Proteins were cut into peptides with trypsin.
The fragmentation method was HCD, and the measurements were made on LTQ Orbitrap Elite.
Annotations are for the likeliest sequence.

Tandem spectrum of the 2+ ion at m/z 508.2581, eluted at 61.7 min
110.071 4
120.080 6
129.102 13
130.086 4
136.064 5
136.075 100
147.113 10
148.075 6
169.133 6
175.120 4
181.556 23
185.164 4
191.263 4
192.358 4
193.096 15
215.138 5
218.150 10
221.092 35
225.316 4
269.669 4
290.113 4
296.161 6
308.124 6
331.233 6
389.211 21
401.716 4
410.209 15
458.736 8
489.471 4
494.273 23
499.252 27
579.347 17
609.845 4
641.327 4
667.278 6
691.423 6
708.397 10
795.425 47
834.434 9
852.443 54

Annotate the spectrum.
120.08 (imm. F), 129.10 (y1-18), 130.09 (y1-17), 136.08 (imm. Y), 147.11 (y1), 193.10 (a2), 218.15 (y2), 221.09 (b2), 290.11 (b3-18), 308.12 (b3), 331.23 (y3), 389.21 (y7-18(2+)), 499.25 (precursor-18(2+)), 579.35 (y5), 667.28 (b6-18), 708.40 (y6), 795.43 (y7), 834.43 (y8-18), 852.44 (y8)

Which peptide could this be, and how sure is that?
YGSETFLAK, probability 0.99

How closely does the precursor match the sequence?
The calculated m/z is 508.2584, so the error is -0.6 ppm.

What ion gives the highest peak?
Assignment for m/z 136.075: imm. Y, i.e. the immonium ion of tyrosine.

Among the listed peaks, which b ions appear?
b2 and b3.